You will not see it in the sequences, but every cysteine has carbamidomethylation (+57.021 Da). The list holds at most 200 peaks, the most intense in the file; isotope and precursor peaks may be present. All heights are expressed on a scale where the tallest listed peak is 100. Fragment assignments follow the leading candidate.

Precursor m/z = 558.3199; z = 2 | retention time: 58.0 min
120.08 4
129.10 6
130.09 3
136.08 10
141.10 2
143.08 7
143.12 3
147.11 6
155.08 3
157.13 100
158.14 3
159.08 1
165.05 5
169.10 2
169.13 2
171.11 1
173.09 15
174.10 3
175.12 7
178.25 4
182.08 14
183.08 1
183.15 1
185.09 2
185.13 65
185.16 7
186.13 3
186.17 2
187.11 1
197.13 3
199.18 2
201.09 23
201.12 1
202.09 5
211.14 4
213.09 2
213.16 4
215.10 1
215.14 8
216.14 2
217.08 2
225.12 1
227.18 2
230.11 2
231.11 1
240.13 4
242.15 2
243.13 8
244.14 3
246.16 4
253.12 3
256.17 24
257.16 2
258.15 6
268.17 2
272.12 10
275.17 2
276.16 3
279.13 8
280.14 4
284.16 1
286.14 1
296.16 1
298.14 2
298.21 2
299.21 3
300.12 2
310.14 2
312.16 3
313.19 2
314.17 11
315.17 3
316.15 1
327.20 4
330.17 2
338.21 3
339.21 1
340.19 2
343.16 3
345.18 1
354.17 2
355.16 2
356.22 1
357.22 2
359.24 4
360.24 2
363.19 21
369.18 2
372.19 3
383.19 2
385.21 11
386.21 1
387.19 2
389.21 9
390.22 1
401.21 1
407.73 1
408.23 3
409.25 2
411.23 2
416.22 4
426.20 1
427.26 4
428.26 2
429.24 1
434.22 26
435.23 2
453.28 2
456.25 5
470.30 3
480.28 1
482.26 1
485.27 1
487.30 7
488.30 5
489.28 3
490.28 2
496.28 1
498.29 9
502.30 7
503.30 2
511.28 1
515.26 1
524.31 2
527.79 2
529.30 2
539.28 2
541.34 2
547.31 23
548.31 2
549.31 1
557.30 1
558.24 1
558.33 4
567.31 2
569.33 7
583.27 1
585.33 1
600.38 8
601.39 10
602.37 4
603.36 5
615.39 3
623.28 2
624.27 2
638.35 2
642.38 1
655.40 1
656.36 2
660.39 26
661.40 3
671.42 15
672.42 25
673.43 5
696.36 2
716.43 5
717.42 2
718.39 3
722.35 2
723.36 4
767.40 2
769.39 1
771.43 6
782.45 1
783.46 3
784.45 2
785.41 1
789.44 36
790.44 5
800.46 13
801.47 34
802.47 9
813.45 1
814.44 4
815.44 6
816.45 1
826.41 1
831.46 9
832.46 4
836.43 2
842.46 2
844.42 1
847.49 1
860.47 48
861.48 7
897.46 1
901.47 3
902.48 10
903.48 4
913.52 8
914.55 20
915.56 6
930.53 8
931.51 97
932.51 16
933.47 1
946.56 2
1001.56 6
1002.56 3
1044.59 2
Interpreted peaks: 129.10 = y1-H2O, 130.09 = y1-NH3, 143.08 = internal AA, 147.11 = y1, 157.13 = a2, 158.14 = a2 isotope, 159.08 = internal AS, 185.13 = b2, 186.13 = b2 isotope, 199.18 = internal LL-CO, 215.14 = internal EL-CO, 216.14 = internal EL-CO isotope, 217.08 = internal SE, 225.12 = internal EL-H2O, 227.18 = internal LL, 243.13 = internal EL, 244.14 = internal EL isotope, 256.17 = b3, 258.15 = y2-H2O, 272.12 = internal AAE, 276.16 = y2, 298.21 = internal LLA, 299.21 = a4, 327.20 = b4, 338.21 = internal ELL-H2O, 345.18 = y3-H2O, 356.22 = internal ELL, 363.19 = y3, 385.21 = internal LAAE, 386.21 = internal LAAE isotope, 416.22 = y4-H2O, 427.26 = internal AELL, 434.22 = y4, 435.23 = y4 isotope, 456.25 = b5, 529.30 = y5-H2O, 547.31 = y5, 548.31 = y5 isotope, 569.33 = b6, 642.38 = y6-H2O, 660.39 = y6, 661.40 = y6 isotope, 771.43 = y7-H2O, 789.44 = y7, 790.44 = y7 isotope, 842.46 = y8-H2O, 860.47 = y8, 861.48 = y8 isotope, 931.51 = y9, 932.51 = y9 isotope, 1044.59 = y10
Peptide: ALAAELLASEK (prob. 99%)
Modifications: none
Theoretical neutral mass: 1114.6234 Da
Share of listed intensity explained: 52%
Bonds covered: 10 of 10
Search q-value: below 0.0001
Order taken from the database: none
Likely interfering peptide: AEIEALQLAR (2+), giving 175.12 = y1, 201.09 = b2, 246.16 = y2, 314.17 = b3, 359.24 = y3, 487.30 = y4, 600.38 = y5, 671.42 = y6, 800.46 = y7

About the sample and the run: Sample from Moorella thermoacetica ATCC 39073. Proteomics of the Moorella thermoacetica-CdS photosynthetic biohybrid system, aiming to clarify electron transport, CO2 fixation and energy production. Sample conditions: strain: ATCC 39073. Protease for the digest: trypsin. Spectra were acquired by HCD fragmentation; the instrument was Orbitrap Fusion Lumos.